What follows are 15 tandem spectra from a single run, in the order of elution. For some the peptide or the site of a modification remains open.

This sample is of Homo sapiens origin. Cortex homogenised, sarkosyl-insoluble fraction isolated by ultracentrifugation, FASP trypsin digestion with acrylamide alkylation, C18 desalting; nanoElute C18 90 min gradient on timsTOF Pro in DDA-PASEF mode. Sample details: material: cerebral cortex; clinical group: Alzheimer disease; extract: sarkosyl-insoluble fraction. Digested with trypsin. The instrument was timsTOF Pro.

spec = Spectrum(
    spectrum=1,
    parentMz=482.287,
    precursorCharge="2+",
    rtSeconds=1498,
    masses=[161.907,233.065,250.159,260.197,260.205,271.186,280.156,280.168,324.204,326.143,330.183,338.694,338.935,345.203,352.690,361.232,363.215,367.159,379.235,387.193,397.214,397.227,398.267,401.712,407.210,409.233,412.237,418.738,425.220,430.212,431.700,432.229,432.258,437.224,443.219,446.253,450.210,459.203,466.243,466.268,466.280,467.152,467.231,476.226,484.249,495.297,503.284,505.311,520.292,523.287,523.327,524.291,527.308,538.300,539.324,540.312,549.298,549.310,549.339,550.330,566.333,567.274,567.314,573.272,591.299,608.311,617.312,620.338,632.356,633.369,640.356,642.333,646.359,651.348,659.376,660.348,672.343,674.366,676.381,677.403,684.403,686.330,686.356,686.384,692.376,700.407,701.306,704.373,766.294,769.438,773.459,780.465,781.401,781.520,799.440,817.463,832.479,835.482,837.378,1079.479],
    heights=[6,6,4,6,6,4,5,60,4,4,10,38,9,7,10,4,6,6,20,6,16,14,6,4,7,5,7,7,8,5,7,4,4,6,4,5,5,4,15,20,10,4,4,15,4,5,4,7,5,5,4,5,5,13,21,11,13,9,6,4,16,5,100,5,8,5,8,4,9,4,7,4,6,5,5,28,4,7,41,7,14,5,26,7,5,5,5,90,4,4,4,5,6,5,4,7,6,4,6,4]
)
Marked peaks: 260.197 y2 +IK, 567.314 b6, 704.373 b7 +H, 352.690 b7 2+, 817.463 b8 +I, 409.233 b8 2+, 549.310 y5-H2O, 280.168 b3-H2O, 379.235 b4-H2O, 466.268 b5-H2O, 549.298 b6-H2O, 799.440 b8-H2O, 676.381 a7
Best candidate: IPSVST[Dehydrated]HIK (25%); else IPS[Dehydrated]VSTHIK (20%); else IPSVS[Dehydrated]THIK (15%); else PIS[Dehydrated]VSTHIK (10%)
Neutral mass: 962.559 Da

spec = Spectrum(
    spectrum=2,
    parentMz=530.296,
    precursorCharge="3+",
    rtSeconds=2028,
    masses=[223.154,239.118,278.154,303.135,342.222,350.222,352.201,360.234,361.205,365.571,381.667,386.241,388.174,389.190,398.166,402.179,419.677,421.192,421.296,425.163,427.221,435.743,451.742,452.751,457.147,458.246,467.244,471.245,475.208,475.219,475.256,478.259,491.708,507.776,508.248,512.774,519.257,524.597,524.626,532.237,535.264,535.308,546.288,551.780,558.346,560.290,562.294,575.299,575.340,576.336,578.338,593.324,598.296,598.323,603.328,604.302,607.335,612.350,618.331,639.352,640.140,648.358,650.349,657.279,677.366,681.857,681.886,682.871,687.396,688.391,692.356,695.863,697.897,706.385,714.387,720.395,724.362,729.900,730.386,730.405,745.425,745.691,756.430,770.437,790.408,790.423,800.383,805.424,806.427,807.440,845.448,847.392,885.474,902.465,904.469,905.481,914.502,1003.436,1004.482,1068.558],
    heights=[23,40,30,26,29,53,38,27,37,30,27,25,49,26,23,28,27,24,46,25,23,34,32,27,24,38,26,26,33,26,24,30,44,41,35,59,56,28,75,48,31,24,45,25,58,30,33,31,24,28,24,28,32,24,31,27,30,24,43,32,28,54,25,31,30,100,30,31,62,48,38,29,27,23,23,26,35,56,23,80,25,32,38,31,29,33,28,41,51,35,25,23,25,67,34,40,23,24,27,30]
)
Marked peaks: 278.154 y2 +MK, 677.366 y7, 805.424 y9 +AG, 902.465 y10 +P, 451.742 y10 2+, 695.863 y14 2+, 687.396 b6, 618.331 y13-H2O 2+, 524.626 precursor-NH3 3+
Best candidate: VVHIHTPAGAAVSAMK (25%)
Neutral mass: 1587.866 Da

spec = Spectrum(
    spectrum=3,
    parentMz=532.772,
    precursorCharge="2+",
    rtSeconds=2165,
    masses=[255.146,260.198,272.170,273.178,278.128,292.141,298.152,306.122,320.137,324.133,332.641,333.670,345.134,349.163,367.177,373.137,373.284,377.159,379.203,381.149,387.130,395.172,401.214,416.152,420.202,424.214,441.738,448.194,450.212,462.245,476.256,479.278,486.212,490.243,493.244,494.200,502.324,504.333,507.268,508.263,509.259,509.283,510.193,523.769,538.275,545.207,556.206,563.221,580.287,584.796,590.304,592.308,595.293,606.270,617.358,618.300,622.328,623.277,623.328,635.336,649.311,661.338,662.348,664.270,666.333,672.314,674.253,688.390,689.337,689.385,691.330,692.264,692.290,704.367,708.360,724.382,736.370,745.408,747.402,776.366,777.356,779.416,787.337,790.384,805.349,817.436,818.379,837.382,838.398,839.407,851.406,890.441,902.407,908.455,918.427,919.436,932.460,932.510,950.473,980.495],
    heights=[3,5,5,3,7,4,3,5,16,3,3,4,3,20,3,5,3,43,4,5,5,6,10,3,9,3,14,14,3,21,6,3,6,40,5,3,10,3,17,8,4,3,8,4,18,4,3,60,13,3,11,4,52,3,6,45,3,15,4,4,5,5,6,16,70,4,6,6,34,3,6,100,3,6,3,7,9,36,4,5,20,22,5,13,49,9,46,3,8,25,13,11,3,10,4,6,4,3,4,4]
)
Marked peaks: 260.198 y2 +LK, 373.284 y3 +L, 502.324 y4 +E, 617.358 y5 +D, 448.194 b4, 563.221 b5 +D, 692.264 b6 +E, 805.349 b7 +L, 918.427 b8 +L, 817.436 y7-H2O, 919.436 y8-NH3, 545.207 b5-H2O, 674.253 b6-H2O, 787.337 b7-H2O, 664.270 a6, 777.356 a7, 890.441 a8, 523.769 precursor-H2O 2+
Best candidate: QTSMDELLK (90%)
Calculated monoisotopic mass: 1063.5220 Da | Explained intensity: 28% | Bond coverage: 5 of 8 | Neutral mass: 1063.529 Da

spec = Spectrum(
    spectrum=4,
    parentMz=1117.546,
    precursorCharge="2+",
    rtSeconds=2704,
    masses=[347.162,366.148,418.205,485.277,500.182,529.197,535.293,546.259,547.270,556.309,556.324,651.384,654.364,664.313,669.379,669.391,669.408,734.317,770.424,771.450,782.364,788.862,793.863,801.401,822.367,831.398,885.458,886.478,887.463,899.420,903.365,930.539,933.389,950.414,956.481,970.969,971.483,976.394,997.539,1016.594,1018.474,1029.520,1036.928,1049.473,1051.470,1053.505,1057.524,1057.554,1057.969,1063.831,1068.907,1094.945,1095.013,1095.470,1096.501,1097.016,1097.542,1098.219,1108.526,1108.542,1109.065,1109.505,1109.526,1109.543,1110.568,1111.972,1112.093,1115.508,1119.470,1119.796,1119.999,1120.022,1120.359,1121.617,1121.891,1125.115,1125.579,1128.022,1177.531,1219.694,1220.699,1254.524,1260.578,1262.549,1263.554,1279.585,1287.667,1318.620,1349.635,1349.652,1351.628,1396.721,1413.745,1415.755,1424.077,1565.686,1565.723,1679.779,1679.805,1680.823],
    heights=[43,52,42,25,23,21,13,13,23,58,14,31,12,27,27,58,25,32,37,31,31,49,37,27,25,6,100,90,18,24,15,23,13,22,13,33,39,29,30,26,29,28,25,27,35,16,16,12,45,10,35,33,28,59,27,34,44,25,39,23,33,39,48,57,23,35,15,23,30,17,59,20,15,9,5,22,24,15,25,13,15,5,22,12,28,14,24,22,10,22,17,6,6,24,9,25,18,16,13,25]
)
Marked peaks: 347.162 y3 +GDR, 418.205 y4 +A, 546.259 y5 +Q, 950.414 y9, 1049.473 y10 +V, 1177.531 y12 +GA, 1349.635 y14 +AT, 1565.686 y16 +TN[Deamidated], 1053.505 y22 2+, 485.277 b5, 556.309 b6 +A, 669.391 b7 +L, 885.458 b9 +TN[Deamidated], 1057.554 b11 +AT, 1413.745 b15, 801.401 b17 2+ +ST, 933.389 y9-NH3, 1260.578 y13-H2O, 831.398 y17-NH3 2+, 651.384 b7-H2O, 1097.542 b12-NH3, 1396.721 b15-NH3, 1108.542 precursor-H2O 2+
Best candidate: KAEGVALTN[Deamidated]ATGAVESTSQAGDR (95%)
Calculated monoisotopic mass: 2233.0822 Da | Explained intensity: 24% | Bond coverage: 13 of 22 | Organism: Homo sapiens | Neutral mass: 2233.077 Da

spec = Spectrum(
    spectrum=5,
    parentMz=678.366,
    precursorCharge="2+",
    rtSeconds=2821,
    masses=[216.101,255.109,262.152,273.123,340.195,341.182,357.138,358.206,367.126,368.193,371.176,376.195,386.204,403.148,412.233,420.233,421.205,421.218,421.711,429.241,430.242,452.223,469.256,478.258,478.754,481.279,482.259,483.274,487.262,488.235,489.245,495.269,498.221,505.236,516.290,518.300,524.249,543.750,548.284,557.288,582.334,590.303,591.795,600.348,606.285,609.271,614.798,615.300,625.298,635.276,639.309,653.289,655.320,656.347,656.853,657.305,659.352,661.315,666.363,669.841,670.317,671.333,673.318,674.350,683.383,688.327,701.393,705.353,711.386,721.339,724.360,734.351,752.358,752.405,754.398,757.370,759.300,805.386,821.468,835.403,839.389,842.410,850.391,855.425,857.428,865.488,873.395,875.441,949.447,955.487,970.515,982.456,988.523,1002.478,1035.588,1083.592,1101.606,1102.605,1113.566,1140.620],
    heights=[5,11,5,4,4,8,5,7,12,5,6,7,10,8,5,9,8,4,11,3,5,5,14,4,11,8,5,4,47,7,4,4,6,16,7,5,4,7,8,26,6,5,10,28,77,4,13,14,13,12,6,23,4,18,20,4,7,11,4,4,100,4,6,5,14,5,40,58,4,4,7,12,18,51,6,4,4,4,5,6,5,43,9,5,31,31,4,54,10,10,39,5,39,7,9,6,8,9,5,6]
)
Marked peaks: no assignments
Best candidate: unidentified
Neutral mass: 1354.717 Da

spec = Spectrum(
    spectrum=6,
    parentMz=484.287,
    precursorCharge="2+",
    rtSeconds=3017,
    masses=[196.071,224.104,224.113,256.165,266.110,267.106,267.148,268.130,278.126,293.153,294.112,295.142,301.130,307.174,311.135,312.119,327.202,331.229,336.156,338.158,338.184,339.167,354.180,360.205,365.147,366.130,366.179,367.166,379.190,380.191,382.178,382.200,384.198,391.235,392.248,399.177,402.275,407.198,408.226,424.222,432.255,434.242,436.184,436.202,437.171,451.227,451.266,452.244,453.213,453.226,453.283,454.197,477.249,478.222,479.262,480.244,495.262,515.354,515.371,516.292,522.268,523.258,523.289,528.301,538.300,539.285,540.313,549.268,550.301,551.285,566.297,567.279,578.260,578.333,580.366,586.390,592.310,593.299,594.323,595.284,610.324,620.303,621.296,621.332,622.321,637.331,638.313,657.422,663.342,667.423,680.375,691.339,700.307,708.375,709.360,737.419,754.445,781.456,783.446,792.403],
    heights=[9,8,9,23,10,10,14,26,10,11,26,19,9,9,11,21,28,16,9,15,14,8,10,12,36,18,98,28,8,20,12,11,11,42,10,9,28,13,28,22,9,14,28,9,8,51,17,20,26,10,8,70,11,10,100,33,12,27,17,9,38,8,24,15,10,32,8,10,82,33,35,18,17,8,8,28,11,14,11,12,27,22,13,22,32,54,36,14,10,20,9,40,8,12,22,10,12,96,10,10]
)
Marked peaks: 331.229 y3 +AIK, 402.275 y4 +A, 515.354 y5 +I, 586.390 y6 +A, 657.422 y7 +A, 311.135 b3 +D[Dehydrated]VN, 382.178 b4 +A, 453.213 b5 +A, 566.297 b6 +I, 637.331 b7 +A, 708.375 b8 +A, 754.445 y8-NH3, 294.112 b3-NH3, 365.147 b4-NH3, 436.184 b5-NH3, 549.268 b6-NH3, 620.303 b7-NH3, 691.339 b8-NH3, 354.180 a4, 538.300 a6, 680.375 a8, 256.165 internal-AAI, 327.202 internal-AAIA
Best candidate: D[Dehydrated]VNAAIAAIK (90%)
Calculated monoisotopic mass: 966.5498 Da | Explained intensity: 24% | Bond coverage: 6 of 9 | Organism: Homo sapiens | Neutral mass: 966.559 Da

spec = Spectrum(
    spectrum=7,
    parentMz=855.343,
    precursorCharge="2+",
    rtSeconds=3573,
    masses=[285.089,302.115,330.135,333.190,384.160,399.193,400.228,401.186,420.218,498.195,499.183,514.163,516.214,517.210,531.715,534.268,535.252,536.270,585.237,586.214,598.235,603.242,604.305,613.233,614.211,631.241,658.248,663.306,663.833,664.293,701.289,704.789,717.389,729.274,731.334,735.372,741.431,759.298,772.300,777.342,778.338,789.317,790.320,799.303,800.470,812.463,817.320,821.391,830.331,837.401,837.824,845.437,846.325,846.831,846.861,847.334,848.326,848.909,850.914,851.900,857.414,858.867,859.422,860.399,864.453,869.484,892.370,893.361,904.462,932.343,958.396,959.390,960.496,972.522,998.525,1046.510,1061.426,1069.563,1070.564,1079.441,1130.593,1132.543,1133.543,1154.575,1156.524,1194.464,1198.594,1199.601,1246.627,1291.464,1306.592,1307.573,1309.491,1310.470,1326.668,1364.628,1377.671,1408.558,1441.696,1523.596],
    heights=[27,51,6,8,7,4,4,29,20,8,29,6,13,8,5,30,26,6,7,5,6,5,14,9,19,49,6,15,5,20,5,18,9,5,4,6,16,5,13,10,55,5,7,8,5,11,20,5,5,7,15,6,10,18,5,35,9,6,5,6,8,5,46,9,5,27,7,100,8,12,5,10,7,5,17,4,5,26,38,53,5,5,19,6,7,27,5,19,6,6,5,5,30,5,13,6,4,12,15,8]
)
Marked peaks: 333.190 y3 +SAR, 420.218 y4 +S, 535.252 y5 +N[Deamidated], 664.293 y6 +E, 778.338 y7 +N, 893.361 y8 +D, 1079.441 y9 +W, 1194.464 y10 +D, 1309.491 y11 +D, 1408.558 y12 +V, 704.789 y12 2+, 1523.596 y13 +D, 302.115 b2 +WD, 401.186 b3 +V, 516.214 b4 +D, 631.241 b5 +D, 817.320 b6 +W, 932.343 b7 +D, 1061.426 y9-H2O, 531.715 y9-NH3 2+, 1291.464 y11-H2O, 498.195 b4-H2O, 613.233 b5-H2O, 799.303 b6-H2O, 603.242 a5, 846.325 precursor-H2O 2+, 846.831 precursor-NH3 2+, 847.334 precursor-NH3 2+ M+1
Best candidate: WDVDDWDNEN[Deamidated]SSAR (65%); else WDVDDWDN[Deamidated]ENSSAR (35%)
Organism: Homo sapiens | Neutral mass: 1708.671 Da

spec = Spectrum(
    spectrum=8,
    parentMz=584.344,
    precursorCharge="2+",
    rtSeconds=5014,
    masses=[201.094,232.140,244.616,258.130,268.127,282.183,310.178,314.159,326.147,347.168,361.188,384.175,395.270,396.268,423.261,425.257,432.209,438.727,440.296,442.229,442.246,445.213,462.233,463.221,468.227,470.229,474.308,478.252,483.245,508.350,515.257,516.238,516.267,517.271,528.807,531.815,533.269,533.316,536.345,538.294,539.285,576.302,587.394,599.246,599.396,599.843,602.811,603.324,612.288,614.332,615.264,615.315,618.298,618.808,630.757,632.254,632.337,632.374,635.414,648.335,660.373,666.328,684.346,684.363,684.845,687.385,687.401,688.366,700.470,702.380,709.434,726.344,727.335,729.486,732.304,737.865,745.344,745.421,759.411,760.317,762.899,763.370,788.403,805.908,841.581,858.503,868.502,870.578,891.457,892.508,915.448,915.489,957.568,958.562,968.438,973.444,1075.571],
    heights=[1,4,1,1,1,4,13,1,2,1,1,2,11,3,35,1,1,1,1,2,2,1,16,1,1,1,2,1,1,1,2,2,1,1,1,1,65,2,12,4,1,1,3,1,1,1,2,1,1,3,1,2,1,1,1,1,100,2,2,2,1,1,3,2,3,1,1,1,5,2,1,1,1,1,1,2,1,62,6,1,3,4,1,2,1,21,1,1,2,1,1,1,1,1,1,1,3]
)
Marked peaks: 232.140 y2 +GR, 361.188 y3 +E, 462.233 y4 +T, 533.269 y5 +A, 632.337 y6 +V, 745.421 y7 +L, 858.503 y8 +L, 957.568 y9 +V, 310.178 b3 +[Glu->pyro-Glu]-EVV, 423.261 b4 +L, 536.345 b5 +L, 635.414 b6 +V, 515.257 y5-H2O, 516.238 y5-NH3, 258.130 y5-H2O 2+, 614.332 y6-H2O, 615.315 y6-NH3, 282.183 a3, 508.350 a5
Best candidate: [Glu->pyro-Glu]-EVVLLVATEGR (75%)
Neutral mass: 1166.673 Da

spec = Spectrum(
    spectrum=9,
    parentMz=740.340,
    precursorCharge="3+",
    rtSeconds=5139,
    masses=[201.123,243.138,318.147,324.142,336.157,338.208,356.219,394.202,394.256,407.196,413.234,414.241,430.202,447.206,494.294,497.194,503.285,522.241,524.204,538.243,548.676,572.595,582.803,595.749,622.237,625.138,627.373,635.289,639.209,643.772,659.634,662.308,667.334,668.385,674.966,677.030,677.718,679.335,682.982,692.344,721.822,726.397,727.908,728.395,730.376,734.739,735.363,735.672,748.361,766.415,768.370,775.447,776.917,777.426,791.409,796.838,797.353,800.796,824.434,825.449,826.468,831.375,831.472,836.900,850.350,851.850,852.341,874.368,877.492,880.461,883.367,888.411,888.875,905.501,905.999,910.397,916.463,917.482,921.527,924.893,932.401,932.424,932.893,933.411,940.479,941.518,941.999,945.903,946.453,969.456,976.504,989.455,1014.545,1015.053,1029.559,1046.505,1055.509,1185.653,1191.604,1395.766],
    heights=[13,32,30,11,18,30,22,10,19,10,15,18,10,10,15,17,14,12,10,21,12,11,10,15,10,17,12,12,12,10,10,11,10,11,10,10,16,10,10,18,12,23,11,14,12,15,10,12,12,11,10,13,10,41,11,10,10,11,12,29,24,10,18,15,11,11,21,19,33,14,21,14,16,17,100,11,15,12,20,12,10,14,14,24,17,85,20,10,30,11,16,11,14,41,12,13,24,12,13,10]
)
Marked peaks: no assignments
Best candidate: no peptide assigned
Neutral mass: 2217.998 Da

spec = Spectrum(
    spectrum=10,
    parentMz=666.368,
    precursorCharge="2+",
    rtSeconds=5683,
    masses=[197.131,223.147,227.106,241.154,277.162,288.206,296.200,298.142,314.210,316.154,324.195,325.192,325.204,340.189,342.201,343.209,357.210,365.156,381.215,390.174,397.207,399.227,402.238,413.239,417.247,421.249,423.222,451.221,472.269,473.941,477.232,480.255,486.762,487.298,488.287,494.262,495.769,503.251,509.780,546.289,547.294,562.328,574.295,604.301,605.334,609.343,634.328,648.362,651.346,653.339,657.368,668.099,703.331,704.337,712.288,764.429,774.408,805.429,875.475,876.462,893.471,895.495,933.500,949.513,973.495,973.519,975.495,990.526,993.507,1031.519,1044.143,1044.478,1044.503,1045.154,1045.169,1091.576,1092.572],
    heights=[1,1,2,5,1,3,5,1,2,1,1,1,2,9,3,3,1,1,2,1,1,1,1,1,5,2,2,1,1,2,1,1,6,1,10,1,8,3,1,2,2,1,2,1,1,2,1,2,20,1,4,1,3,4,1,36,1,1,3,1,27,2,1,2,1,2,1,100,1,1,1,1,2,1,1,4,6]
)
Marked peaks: 288.206 y2 +LR, 417.247 y3 +E, 488.287 y4 +A, 651.346 y5 +Y, 764.429 y6 +L, 893.471 y7 +E, 990.526 y8 +P, 495.769 y8 2+, 1091.576 y9 +T, 546.289 y9 2+, 241.154 b2 +[Formyl]-VL, 342.201 b3 +T, 399.227 y3-H2O, 634.328 y5-NH3, 875.475 y7-H2O, 876.462 y7-NH3, 973.495 y8-NH3, 486.762 y8-H2O 2+, 223.147 b2-H2O, 324.195 b3-H2O, 421.249 b4-H2O, 314.210 a3, 657.368 precursor-H2O 2+, 340.189 internal-PEL, 477.232 internal-ELYA, 503.251 internal-PELY, 703.331 internal-PELYAE
Best candidate: [Formyl]-VLTPELYAELR (85%)
Calculated monoisotopic mass: 1330.7133 Da | Explained intensity: 77% | Bond coverage: 8 of 10 | Organism: Homo sapiens | Neutral mass: 1330.721 Da

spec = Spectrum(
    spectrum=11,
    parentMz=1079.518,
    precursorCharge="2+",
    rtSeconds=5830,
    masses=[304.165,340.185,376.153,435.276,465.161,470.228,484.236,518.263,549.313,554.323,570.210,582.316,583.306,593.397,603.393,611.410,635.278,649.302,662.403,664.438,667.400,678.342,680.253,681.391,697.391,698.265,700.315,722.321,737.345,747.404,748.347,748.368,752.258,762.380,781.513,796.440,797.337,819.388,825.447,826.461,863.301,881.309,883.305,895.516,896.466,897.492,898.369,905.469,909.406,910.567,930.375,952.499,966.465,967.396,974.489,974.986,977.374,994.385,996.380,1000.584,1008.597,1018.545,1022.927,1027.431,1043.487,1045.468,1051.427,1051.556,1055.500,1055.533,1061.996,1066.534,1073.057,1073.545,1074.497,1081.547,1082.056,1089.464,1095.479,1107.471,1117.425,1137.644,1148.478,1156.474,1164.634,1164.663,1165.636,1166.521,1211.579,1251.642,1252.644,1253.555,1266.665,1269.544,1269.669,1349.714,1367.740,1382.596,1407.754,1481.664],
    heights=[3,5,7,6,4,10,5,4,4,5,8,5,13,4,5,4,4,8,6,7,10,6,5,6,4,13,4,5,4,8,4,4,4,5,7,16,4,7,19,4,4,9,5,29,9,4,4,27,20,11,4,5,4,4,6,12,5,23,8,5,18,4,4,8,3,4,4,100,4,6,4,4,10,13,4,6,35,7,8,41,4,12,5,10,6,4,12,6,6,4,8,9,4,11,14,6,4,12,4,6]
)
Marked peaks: 435.276 y3 +FIR, 549.313 y4 +N, 662.403 y5 +L, 1051.556 y8 +PEY, 1164.634 y9 +I, 376.153 b3 +IM[Oxidation]D, 752.258 b6 +SC[Propionamide]D, 881.309 b7 +E, 994.385 b8 +L, 1107.471 b9 +I, 863.301 b7-H2O, 1089.464 b9-H2O, 340.185 internal-IPE
Best candidate: IM[Oxidation]DSC[Propionamide]DELIPEYLNFIR (99%)
Calculated monoisotopic mass: 2157.0122 Da | Explained intensity: 25% | Bond coverage: 8 of 16 | Organism: Homo sapiens | Neutral mass: 2157.021 Da

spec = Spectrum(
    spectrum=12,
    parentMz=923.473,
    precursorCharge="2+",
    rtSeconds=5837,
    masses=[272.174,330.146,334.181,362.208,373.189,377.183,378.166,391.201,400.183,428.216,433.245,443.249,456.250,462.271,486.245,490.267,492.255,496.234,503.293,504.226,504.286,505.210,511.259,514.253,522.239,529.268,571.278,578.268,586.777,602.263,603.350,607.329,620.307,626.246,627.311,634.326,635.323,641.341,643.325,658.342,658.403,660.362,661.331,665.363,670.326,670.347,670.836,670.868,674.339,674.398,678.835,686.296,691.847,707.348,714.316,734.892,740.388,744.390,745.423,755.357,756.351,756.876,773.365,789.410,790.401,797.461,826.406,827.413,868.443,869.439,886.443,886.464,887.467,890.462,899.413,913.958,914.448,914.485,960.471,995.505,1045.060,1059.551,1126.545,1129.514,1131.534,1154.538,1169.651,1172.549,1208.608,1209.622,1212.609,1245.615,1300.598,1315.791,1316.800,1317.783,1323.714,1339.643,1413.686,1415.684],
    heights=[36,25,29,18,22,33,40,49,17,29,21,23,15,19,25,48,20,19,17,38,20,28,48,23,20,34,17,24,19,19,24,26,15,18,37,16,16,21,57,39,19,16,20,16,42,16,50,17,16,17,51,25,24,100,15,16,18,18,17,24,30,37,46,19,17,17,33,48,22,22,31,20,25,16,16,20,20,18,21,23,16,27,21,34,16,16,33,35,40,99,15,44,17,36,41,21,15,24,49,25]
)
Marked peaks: 334.181 y3 +MAL, 433.245 y4 +V, 490.267 y5 +G, 674.398 y7 +LA, 789.410 y8 +D, 960.471 y10 +GN, 658.342 b6, 773.365 b7 +D, 886.443 b8 +L, 1172.549 b11 +GND, 1413.686 b14 +LAG, 755.357 b7-H2O, 756.351 b7-NH3, 868.443 b8-H2O, 869.439 b8-NH3, 1154.538 b11-H2O, 1339.643 b13-NH3, 914.448 precursor-H2O 2+
Best candidate: VIESTQDLGNDLAGVMAL (90%)
Calculated monoisotopic mass: 1844.9190 Da | Explained intensity: 19% | Bond coverage: 8 of 17 | Organism: Homo sapiens | Neutral mass: 1844.931 Da

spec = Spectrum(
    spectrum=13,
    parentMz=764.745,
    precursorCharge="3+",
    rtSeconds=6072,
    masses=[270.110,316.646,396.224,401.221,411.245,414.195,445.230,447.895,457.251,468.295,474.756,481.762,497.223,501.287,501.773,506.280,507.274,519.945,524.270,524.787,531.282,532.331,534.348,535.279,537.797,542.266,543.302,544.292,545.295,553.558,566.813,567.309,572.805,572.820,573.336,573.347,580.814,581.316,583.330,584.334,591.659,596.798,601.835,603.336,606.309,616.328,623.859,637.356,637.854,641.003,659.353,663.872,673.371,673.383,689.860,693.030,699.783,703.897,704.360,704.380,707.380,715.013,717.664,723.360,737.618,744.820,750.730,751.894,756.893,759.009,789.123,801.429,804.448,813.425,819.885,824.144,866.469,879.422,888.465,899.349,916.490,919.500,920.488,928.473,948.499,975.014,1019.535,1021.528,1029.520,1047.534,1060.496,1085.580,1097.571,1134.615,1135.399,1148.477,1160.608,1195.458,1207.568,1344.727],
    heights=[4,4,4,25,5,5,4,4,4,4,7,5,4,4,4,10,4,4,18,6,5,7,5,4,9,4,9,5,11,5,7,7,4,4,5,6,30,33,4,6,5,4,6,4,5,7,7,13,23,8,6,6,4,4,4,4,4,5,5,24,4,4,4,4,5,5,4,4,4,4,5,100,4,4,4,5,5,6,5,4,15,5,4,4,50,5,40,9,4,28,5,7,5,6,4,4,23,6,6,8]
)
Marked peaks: 532.331 y4, 704.380 y6 +GD, 801.429 y7 +P, 401.221 y7 2+, 948.499 y8 +F, 474.756 y8 2+, 1019.535 y9 +A, 566.813 y10 2+ +I, 506.280 b5, 603.336 b6 +P, 916.490 b9 +DVV, 1047.534 b10 +M, 524.270 b10 2+, 1160.608 b11 +L, 580.814 b11 2+, 637.356 b12 2+ +I, 1344.727 b13 +A, 1029.520 b10-H2O, 663.872 b13-H2O 2+, 270.110 internal-PGD, 542.266 internal-PDVVM, 659.353 internal-PIHPDV, 581.316 b11 2+ M+1
Best candidate: ASPIHPDVVMLIAFPGDILMR (99%)
Calculated monoisotopic mass: 2291.2170 Da | Explained intensity: 54% | Bond coverage: 10 of 20 | Organism: Homo sapiens | Neutral mass: 2291.213 Da

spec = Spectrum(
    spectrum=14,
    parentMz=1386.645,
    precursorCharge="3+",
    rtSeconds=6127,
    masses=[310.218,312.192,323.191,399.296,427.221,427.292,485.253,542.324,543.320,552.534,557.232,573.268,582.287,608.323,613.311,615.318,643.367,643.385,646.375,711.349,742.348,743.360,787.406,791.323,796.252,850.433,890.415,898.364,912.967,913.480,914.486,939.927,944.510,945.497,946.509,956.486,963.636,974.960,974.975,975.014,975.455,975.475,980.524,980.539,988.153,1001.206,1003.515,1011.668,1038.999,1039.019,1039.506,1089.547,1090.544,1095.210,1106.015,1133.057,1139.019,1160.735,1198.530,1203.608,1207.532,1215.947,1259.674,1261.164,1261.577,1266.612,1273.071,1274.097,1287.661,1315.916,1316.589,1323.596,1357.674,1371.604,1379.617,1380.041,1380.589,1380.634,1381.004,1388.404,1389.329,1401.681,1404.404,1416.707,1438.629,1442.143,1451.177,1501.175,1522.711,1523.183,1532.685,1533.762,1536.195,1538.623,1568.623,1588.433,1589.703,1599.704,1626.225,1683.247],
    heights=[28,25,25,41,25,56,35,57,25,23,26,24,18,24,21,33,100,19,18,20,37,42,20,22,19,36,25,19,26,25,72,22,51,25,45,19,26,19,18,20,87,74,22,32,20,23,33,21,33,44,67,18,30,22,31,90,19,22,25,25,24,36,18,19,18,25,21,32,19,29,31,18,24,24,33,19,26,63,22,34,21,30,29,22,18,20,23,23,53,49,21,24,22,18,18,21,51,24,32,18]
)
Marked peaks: 485.253 y3 +YFR, 613.311 y4 +Q, 742.348 y5 +E, 573.268 y8 2+ +QQF, 1522.711 y11 +YVD, 974.960 y15 2+, 1038.999 y16 2+ +K, 1207.532 y18 2+ +C[Trioxidation]W, 1379.617 y21 2+ +NTE, 427.292 b4, 542.324 b5 +D, 643.367 b6 +T, 944.510 b9 +PGF, 1198.530 y18-H2O 2+, 310.218 b3-H2O, 1626.225 b29-H2O 2+, 399.296 a4, 1380.634 precursor-H2O 3+, 312.192 internal-PIT, 427.221 internal-PITD, 1039.506 y16 2+ M+1
Best candidate: LTIVDTPGFGDAVNNTEC[Trioxidation]WKPITDYVDQQFEQYFR (35%)
Neutral mass: 4156.913 Da

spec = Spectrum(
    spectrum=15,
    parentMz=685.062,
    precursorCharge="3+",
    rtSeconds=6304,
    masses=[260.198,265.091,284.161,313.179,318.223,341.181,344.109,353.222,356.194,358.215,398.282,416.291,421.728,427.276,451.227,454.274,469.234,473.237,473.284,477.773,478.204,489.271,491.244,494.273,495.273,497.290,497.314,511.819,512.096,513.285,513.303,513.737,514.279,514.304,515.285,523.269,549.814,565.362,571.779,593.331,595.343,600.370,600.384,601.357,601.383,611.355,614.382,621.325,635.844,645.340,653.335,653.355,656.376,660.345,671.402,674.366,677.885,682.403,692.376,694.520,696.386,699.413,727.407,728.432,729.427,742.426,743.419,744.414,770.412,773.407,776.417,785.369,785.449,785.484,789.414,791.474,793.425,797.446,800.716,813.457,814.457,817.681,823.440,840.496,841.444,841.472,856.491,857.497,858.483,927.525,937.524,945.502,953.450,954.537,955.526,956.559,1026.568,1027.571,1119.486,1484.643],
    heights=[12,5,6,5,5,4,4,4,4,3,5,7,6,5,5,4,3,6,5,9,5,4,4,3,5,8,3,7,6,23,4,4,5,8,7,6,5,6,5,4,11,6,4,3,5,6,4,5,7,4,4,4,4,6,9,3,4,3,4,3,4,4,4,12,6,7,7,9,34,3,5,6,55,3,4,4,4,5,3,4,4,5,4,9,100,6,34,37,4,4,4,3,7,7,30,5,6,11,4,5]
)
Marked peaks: 260.198 y2 +IK, 416.291 y4 +VG, 600.370 y6 +PS, 671.402 y7 +A, 728.432 y8 +G, 785.449 y9 +G, 856.491 y10 +A, 956.559 b8, 1027.571 b9 +A, 857.497 y10 M+1
Best candidate: [Delta:H(2)C(2)]-LVQIEYALAAVAGGAPSVGIK (35%)
Neutral mass: 2052.164 Da